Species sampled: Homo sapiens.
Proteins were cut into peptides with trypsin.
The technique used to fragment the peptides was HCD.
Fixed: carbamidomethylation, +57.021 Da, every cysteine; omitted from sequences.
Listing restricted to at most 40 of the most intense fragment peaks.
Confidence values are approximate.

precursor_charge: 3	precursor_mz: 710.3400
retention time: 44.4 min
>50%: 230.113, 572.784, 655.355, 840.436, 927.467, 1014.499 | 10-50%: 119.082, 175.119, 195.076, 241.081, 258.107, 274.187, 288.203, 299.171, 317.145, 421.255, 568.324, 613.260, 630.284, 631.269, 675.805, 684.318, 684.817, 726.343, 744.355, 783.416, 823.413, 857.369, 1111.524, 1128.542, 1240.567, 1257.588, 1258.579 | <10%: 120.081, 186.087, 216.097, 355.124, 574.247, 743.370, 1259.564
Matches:
1) TQSQQGLQENSSGQSFFVR selected as M+1 (prob. 0.80)
2) TQSQQ(deam)GLQENSSGQSFFVR (prob. 0.05)
Source protein: B-cell receptor CD22 (CD22, P20273)
Interpreted peaks under the best match: 120.081: F immonium, 175.119: y1, 186.087: int(QG), 216.097: int(QS), 230.113: b2, 258.107: int(QE), 274.187: y2, 299.171: int(QGL), 317.145: b3, 421.255: y3, 568.324: y4, 613.260: b6-NH3, 630.284: b6, 655.355: y5, 684.318: y12-H2O++, 684.817: y12-NH3++, 726.343: b7-NH3, 743.370: b7, 783.416: y6, 823.413: y7-NH3, 840.436: y7, 927.467: y8, 1014.499: y9, 1111.524: y10-NH3, 1128.542: y10, 1240.567: y11-NH3, 1257.588: y11